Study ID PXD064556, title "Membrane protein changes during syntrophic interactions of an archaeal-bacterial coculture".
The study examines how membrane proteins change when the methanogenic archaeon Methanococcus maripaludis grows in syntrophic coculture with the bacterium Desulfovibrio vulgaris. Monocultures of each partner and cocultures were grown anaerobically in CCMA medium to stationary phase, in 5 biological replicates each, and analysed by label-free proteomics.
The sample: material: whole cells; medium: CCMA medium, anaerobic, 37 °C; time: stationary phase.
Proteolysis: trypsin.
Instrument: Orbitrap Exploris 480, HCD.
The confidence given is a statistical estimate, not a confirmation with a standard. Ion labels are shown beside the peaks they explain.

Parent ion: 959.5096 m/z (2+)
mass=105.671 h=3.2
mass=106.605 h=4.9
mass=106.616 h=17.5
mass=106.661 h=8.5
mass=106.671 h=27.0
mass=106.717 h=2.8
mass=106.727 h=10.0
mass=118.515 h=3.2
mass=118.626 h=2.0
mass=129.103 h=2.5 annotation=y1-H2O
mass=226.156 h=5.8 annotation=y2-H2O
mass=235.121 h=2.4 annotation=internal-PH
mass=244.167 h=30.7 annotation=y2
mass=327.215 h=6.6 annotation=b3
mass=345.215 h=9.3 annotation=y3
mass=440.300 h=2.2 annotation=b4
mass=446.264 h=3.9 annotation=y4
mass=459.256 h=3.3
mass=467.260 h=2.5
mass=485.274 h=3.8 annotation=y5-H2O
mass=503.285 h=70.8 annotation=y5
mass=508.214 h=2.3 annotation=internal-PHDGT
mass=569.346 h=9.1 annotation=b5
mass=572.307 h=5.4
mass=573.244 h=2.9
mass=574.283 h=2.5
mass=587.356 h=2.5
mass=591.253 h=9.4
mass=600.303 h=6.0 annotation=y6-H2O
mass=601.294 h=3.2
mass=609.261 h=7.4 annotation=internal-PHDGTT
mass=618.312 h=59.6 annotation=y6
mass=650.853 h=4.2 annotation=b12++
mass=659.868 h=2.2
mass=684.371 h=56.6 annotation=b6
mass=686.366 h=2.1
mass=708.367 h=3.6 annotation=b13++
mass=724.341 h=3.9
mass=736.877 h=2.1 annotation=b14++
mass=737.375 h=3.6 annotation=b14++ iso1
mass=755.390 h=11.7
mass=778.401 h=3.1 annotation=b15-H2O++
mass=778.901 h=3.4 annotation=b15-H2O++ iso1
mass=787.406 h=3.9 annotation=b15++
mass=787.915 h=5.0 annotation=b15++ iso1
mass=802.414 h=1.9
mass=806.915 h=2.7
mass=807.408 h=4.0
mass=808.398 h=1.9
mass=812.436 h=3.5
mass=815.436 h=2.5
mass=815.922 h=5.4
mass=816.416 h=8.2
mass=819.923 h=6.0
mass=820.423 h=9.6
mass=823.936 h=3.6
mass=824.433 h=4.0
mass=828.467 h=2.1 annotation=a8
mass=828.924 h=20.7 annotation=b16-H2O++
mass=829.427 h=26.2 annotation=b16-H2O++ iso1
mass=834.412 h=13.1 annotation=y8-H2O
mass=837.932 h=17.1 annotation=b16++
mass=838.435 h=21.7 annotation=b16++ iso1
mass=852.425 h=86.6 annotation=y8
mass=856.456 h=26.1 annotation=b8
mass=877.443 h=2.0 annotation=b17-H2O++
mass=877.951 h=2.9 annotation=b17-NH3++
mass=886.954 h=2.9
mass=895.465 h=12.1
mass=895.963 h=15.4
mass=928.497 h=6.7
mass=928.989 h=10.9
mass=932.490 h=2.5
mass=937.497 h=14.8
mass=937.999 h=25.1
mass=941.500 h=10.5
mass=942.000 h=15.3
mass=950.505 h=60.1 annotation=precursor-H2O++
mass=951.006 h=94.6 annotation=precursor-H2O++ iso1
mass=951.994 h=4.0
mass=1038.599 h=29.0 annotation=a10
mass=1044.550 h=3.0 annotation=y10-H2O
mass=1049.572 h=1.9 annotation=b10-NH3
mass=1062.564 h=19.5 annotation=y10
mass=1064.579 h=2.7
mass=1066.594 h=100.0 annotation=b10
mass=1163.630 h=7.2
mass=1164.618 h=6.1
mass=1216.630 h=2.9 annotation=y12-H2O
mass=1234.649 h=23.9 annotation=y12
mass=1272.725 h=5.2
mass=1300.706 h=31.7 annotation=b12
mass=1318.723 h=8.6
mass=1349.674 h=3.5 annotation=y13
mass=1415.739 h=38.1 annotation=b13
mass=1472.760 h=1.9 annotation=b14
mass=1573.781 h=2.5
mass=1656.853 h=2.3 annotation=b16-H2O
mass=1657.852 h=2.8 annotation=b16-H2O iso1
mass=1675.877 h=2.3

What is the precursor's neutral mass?
Neutral mass: 1917.005 Da; formula: (m/z − 1.00728) × 2.

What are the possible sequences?
IGRIEDATPIPHDGTTPK (0.99)

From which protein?
Small ribosomal subunit protein uS11 (rps11, Q6LXM9, Methanococcus maripaludis), residues 103 to 120.

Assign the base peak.
At m/z 1066.594 the ion is b10, which denotes the first 10 residues (IGRIEDATPI), charge 1+.

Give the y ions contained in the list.
y2, y3, y4, y5, y6, y8, y10, y12 and y13.